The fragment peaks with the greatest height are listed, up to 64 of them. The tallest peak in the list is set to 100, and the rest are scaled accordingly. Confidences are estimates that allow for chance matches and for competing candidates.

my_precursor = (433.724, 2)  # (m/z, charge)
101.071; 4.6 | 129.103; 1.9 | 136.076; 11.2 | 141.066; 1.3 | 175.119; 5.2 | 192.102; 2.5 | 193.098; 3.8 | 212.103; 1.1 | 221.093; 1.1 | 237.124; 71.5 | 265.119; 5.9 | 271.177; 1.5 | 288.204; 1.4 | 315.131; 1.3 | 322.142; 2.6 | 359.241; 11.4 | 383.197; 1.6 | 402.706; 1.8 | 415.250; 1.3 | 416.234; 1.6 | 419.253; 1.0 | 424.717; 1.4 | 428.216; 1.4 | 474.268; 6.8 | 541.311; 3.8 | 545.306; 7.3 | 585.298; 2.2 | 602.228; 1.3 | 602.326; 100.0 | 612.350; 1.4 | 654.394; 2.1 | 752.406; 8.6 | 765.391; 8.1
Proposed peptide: TYGADALR 99%
Modifications: none | Molecular formula: C37H59N11O13 | Calculated monoisotopic mass: 865.4294 Da | Share of listed intensity explained: 87% | Organism: Methanococcus maripaludis | Observed mass: 865.433 Da | Order not fixed by the main ion series: none
Peak annotations: 136.076 = imm Y, 175.119 = y1+, 193.098 = int YG-CO, 221.093 = int YG, 237.124 = a2+, 265.119 = b2+, 271.177 = y2-NH3+, 288.204 = y2+, 315.131 = int GADA, 322.142 = b3+, 359.241 = y3+, 383.197 = y7++, 424.717 = prec-H2O++, 474.268 = y4+, 545.306 = y5+, 585.298 = y6-NH3+, 602.326 = y6+, 765.391 = y7+

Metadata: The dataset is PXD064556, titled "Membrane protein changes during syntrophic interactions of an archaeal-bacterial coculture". Organisms in this study: Nitratidesulfovibrio vulgaris str. Hildenborough and Methanococcus maripaludis S2. Sample conditions: treatment: monoculture; material: whole cells; medium: CCMA medium, anaerobic, 37 °C; time: stationary phase. Digested with trypsin. Data were collected with HCD fragmentation on Orbitrap Exploris 480.